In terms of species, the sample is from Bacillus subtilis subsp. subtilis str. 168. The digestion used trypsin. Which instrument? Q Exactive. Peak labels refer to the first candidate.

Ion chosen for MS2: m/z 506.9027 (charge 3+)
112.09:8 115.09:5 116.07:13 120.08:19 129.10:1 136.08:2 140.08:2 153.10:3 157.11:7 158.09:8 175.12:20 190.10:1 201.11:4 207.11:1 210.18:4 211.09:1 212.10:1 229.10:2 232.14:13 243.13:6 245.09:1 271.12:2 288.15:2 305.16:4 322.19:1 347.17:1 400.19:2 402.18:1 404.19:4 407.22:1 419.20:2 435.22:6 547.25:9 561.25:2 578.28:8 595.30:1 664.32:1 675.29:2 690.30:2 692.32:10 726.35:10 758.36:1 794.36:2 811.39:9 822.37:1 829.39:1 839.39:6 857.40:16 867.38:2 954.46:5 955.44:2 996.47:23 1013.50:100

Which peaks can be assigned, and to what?
112.09	imm(R-NH3)
120.08	imm(F)
157.11	y1-H2O
158.09	y1-NH3
175.12	y1
232.14	y2
347.17	y3
400.19	b3
404.19	y4
547.25	y5
690.30	y6
758.36	b6
811.39	b7-H2O
829.39	b7

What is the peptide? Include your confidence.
{"DQRFPNAE(me)E(me)GDGR": "90%"}

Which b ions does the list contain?
b3, b6 and b7.

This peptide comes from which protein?
Trehalose-6-phosphate hydrolase (treA, P39795), residues 211 to 223.

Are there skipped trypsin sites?
The enzyme failed to cut after R3, giving a count of 1.

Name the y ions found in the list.
y1, y2, y3, y4, y5 and y6.